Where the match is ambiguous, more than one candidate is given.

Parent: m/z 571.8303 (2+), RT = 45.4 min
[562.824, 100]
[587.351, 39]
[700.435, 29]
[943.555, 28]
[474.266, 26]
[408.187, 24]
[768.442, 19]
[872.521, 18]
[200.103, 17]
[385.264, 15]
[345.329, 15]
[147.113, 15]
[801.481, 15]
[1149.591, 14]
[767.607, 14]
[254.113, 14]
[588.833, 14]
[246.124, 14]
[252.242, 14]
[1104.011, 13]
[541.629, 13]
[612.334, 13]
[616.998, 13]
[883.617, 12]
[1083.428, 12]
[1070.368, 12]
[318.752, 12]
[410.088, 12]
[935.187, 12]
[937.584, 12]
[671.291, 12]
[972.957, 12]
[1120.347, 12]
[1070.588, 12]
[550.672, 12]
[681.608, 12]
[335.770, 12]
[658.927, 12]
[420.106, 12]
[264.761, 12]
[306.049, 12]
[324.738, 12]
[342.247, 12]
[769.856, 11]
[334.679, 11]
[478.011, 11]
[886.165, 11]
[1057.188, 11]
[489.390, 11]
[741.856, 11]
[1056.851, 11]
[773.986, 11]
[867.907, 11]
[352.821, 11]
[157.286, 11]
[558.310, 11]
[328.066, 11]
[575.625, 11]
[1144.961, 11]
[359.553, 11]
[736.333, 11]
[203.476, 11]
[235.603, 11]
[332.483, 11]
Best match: QAAATILAQQK
Probability: 0.99
Modified residues: none
Bonds covered: 7 of 10
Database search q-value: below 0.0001
Organism: Chlamydomonas reinhardtii
Observed mass: 1141.646 Da
Order taken from the database: Q1-A2, A8-Q10
Assigned peaks:
parent-H2O++: 562.824
y5+: 587.351
y6+: 700.435
y9+: 943.555
y4+: 474.266
y8+: 872.521
b2+: 200.103
y1+: 147.113
y7+: 801.481
b3-NH3+: 254.113

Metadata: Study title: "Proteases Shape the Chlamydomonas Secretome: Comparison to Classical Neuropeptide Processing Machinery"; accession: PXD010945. organism=Chlamydomonas reinhardtii. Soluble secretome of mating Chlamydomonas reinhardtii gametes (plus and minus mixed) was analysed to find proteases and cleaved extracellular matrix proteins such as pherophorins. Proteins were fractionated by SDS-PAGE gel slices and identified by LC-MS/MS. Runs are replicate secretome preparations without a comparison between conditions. Sample conditions: material: soluble secretome of mating gametes; extract: SDS-PAGE gel slice, tryptic digest. The digesting enzyme was trypsin. The mass spectrometer was Orbitrap Fusion.